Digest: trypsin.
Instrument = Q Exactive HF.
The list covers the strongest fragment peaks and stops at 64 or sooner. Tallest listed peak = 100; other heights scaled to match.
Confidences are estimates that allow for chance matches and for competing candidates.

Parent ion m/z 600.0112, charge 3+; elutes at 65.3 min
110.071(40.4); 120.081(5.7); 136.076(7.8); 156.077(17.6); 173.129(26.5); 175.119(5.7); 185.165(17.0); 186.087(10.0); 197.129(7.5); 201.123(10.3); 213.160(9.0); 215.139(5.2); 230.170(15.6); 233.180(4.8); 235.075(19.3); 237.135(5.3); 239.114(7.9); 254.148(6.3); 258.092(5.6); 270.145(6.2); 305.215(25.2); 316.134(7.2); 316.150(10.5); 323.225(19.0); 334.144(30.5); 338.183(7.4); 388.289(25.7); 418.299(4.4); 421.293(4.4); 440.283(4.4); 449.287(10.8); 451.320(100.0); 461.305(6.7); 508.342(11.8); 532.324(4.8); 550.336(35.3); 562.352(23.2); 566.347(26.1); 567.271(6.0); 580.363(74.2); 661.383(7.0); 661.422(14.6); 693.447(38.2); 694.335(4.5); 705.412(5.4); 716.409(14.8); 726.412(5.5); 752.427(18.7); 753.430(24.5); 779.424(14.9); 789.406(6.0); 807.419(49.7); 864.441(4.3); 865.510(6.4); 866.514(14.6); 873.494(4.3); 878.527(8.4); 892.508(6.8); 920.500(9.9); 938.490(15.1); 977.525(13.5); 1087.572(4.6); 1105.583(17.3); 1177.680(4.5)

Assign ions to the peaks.
y1+ +K(tmtpro) 451.320 | y2+ +E 580.363 | y3+ +L 693.447 | y5+ +GQ 878.527 | b2+ +IV 213.160 | b4+ +VH 449.287 | b5+ +T 550.336 | b7+ +PC(cam) 807.419 | b8+ +I 920.500 | b9+ +G 977.525 | b10+ +Q 1105.583 | y2-H2O+ 562.352 | b5-H2O+ 532.324 | b7-H2O+ 789.406 | b10-H2O+ 1087.572 | a2+ 185.165 | a4+ 421.293 | a7+ 779.424 | a8+ 892.508 | internal GQ 186.087 | internal VH 237.135 | internal HT 239.114 | internal PC(cam) 258.092 | internal VHT 338.183 | imm. H 110.071 | intact tag 305.215

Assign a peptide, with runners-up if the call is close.
IVVHTPC(cam)IGQLEK(tmtpro) - 99%

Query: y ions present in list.
y1, y2, y3 and y5.

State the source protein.
Diacylglycerol kinase zeta (Dgkz, O08560), residues 136 to 148.